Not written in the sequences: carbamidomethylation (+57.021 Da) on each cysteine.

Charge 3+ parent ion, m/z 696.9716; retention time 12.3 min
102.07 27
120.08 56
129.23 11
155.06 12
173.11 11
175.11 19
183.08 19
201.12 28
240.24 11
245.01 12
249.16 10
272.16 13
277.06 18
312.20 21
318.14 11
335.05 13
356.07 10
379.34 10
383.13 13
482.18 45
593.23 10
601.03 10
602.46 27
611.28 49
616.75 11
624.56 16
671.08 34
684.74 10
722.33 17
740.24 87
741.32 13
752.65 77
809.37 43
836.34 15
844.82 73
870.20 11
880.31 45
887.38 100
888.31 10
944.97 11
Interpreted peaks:
  175.11 y1+ +R
  335.05 y2+ +C
  482.18 y3+ +F
  611.28 y4+ +E
  740.24 y5+ +E
  887.38 y6+ +F
  318.14 y2-NH3+
  722.33 y5-H2O+
  102.07 a1+
  120.08 immonium F
  741.32 y5+ 13C
  888.31 y6+ 13C
Interpretation: EKMNQVEDEVFEEFCR (confidence 0.90)
Chemical formula: C88H133N23O32S2 | Explained intensity: 43% | Stretches of unproven order: E1-V10

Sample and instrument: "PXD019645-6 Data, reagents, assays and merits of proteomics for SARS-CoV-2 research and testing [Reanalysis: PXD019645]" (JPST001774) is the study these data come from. Digestion of the proteins employed trypsin. Spectra from Orbitrap Fusion Lumos. Expect fragment mass errors of up to 0.5 m/z.